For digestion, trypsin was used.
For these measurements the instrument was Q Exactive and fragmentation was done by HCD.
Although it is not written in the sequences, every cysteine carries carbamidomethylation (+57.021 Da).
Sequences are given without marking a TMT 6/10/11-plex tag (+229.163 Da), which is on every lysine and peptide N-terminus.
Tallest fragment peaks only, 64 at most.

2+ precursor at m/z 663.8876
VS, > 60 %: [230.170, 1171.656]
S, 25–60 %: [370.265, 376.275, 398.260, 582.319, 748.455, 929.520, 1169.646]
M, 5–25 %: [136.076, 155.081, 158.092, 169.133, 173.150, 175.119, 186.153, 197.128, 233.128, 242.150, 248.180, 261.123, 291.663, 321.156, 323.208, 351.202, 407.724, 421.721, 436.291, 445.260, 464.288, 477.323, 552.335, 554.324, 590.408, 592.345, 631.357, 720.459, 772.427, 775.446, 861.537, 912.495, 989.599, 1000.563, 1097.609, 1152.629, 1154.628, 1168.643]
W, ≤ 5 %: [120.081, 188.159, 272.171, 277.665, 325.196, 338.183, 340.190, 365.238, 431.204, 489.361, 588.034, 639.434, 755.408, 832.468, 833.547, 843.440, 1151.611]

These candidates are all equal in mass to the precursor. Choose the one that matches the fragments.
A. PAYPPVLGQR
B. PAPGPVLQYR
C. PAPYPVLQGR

It's B: PAPGPVLQYR.

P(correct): 0.99
Peak assignments:
  136.076 imm. Y
  158.092 y1-NH3
  175.119 y1
  230.170 cleaved tag
  321.156 y2-NH3
  338.183 y2
  351.202 internal-PGPV
  370.265 a2
  398.260 b2
  464.288 internal-PGPVL
  552.335 b4
  592.345 internal-PGPVLQ
  720.459 a6
  748.455 b6
  775.446 y6
  832.468 y7
  833.547 a7
  861.537 b7
  912.495 y8-NH3
  929.520 y8
  989.599 b8
  1000.563 y9